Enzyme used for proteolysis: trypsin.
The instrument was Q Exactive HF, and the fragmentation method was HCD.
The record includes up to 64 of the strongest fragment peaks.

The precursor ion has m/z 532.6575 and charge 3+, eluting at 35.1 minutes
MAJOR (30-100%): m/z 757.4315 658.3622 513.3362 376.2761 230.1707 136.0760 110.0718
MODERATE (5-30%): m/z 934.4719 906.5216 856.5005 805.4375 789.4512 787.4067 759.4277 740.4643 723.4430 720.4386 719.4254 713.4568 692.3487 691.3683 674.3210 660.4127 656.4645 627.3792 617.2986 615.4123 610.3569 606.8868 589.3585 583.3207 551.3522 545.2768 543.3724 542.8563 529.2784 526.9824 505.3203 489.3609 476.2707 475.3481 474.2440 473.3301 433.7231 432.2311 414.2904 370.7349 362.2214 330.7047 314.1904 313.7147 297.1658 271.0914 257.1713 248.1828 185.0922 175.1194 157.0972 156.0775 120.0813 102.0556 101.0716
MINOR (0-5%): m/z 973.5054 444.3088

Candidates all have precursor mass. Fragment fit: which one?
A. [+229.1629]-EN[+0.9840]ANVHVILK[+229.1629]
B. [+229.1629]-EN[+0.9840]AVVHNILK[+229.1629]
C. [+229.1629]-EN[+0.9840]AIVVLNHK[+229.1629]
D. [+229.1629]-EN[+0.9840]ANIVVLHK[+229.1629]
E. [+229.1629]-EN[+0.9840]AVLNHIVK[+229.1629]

Option C: [+229.1629]-EN[+0.9840]AIVVLNHK[+229.1629]. The b and y ion matches total 4 for A, 4 for B, 12 for C, 6 for D and 5 for E.

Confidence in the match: 98%
Peak annotations:
102.06: imm E
110.07: imm H
230.17: tag ion
257.17: y2^2
314.19: y3^2
362.22: y4-17^2
370.73: y4^2
376.28: y1
474.24: b2
513.34: y2
526.98: parent-17^3
545.28: b3
610.36: y3-17
627.38: y3
658.36: b4
723.44: y4-17
740.46: y4
757.43: b5
856.50: b6